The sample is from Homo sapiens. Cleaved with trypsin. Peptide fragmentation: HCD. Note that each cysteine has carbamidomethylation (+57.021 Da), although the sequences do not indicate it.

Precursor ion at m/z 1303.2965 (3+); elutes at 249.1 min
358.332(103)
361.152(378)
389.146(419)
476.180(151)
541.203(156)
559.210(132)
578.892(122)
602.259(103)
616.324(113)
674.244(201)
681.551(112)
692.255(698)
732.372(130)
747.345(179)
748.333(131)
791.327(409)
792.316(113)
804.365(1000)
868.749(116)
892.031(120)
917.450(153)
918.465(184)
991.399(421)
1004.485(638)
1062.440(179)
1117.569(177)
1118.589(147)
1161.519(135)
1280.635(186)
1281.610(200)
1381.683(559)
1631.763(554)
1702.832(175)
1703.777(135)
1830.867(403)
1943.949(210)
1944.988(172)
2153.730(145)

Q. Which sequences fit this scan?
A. [Gln->pyro-Glu]-QNYSTDVEAAVNSLVNLYLQASYTYLSLGFYFDR
Confidence: 99%

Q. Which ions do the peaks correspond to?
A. 747.345 is y5; 804.365 is y6; 917.450 is y7; 1004.485 is y8; 1117.569 is y9; 1280.635 is y10; 1381.683 is y11; 1631.763 is y13; 1702.832 is y14; 1830.867 is y15; 1943.949 is y16; 389.146 is b3; 476.180 is b4; 692.255 is b6; 791.327 is b7; 991.399 is b9; 1062.440 is b10; 1161.519 is b11; 559.210 is b5-H2O; 674.244 is b6-H2O; 361.152 is a3

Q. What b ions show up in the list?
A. b3, b4, b6, b7, b9, b10 and b11.